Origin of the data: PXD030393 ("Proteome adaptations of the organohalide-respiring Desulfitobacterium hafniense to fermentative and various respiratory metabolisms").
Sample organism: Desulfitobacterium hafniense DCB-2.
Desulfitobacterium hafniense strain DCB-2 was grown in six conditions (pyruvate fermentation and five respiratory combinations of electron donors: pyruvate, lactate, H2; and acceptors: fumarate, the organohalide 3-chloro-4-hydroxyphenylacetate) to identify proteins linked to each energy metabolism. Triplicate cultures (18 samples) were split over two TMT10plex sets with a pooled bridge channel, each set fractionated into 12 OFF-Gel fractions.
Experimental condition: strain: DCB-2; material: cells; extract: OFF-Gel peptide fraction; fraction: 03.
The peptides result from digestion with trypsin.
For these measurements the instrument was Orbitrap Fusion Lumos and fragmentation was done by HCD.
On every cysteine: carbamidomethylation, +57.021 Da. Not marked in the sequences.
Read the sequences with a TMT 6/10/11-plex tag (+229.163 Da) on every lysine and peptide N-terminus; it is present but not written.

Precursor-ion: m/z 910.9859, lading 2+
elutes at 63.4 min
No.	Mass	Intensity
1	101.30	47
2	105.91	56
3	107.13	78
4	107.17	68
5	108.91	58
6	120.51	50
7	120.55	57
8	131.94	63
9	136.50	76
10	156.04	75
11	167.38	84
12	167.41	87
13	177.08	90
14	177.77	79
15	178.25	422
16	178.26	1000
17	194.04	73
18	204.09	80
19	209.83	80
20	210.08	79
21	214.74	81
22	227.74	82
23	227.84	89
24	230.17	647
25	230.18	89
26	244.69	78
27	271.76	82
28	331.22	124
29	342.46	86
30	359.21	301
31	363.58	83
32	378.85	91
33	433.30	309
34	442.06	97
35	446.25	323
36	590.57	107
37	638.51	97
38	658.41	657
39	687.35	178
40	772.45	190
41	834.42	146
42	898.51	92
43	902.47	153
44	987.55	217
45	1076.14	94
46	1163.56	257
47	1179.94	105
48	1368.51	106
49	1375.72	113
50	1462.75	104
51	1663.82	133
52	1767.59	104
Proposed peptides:
1. ESPGSFSQNPQGK (confidence 0.99)
Modified residues: only the fixed ones; Chemical formula: C73[13C]8H127N19[15N]2O26; Neutral mass: 1819.957 Da
Annotated peaks:
- 230.17: tag ion
- 331.22: a_1
- 359.21: b_1
- 433.30: y_2
- 446.25: b_2
- 658.41: y_4
- 687.35: b_5
- 772.45: y_5
- 834.42: b_6
- 902.47: parent-NH3++
- 987.55: y_7
- 1163.56: b_9
- 1375.72: y_11
- 1462.75: y_12